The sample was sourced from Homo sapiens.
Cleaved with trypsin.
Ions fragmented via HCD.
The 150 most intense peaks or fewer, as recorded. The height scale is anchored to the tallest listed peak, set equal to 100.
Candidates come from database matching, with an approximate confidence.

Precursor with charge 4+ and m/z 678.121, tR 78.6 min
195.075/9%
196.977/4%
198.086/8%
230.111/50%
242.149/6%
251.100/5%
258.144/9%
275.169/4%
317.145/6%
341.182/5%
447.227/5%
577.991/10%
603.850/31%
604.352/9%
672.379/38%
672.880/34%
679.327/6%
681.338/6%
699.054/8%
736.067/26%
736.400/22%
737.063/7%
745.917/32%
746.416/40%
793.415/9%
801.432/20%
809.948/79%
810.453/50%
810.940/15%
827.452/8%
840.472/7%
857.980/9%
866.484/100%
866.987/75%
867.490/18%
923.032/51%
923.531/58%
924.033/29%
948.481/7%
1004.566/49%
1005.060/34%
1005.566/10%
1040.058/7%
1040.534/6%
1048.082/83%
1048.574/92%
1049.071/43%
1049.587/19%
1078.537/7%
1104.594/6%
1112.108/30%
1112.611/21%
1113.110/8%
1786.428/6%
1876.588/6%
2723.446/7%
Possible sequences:
1. TQSGLQSYLLQFHGLVRLVHQER: 0.99
Modified residues: none
Molecular formula: C121H193N37O34
Monoisotopic mass: 2708.4511 Da
Bond coverage: 11 of 22
Assignments: 230.11: b2, 242.15: int LQ, 251.10: int SY, 258.14: int SGL, 317.15: b3, 577.99: y14+++, 603.85: y10++, 604.35: y10++ M+1, 672.38: y11++, 672.88: y11++ M+1, 699.05: y17+++, 745.92: y12++, 746.42: y12++ M+1, 801.43: y13-NH3++, 809.95: y13++, 810.45: y13++ M+1, 827.45: y21+++, 857.98: y14-NH3++, 866.48: y14++, 866.99: y14++ M+1, 867.49: y14++ M+2, 923.03: y15++, 923.53: y15++ M+1, 924.03: y15++ M+2, 1004.57: y16++, 1005.06: y16++ M+1, 1005.57: y16++ M+2, 1048.08: y17++, 1112.11: y18++, 1112.61: y18++ M+1, 1113.11: y18++ M+2